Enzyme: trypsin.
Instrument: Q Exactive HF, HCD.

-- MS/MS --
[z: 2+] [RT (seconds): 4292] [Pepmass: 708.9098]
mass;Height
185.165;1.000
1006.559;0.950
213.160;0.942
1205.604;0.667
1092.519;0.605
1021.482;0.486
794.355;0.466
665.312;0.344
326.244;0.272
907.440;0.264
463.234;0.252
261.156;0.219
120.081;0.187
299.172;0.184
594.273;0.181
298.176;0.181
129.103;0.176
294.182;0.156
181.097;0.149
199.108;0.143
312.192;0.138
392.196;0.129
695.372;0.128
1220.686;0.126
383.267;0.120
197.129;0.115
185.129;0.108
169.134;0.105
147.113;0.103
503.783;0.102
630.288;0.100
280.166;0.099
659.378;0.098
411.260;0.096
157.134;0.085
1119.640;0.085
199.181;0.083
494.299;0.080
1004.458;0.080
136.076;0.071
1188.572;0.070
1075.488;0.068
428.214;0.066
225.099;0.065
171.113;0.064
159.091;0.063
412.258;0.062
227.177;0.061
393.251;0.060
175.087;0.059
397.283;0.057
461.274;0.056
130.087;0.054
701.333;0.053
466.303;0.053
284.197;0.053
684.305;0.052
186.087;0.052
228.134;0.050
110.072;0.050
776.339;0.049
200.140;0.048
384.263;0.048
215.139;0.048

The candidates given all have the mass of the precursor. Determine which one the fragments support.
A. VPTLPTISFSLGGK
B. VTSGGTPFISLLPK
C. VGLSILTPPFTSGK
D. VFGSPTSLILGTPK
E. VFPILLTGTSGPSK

VPTLPTISFSLGGK, option A.

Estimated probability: 99%
Peak identities: y10+ = 1006.559; y3+ = 261.156; Imm-F = 120.081; b3+ = 298.176; y1-H2O+ = 129.103; internal PTL-H2O = 294.182; internal PTL = 312.192; y7+ = 695.372; y12+ = 1220.686; a4+ = 383.267; b2+ = 197.129; a2+ = 169.134; y1+ = 147.113; y10++ = 503.783; b3-H2O+ = 280.166; y13++ = 659.378; b4+ = 411.260; y11+ = 1119.640; b4-H2O+ = 393.251; y5+ = 461.274; y1-NH3+ = 130.087; internal LGG = 228.134
Another precursor seems to contribute: VILANLEAMAMNK (2+), giving b2+ = 213.160; b3+ = 326.244; y3+ = 392.196; b4+ = 397.283; y4+ = 463.234; y5+ = 594.273; y6+ = 665.312; y7+ = 794.355; y8+ = 907.440; y9+ = 1021.482; y10+ = 1092.519; y11+ = 1205.604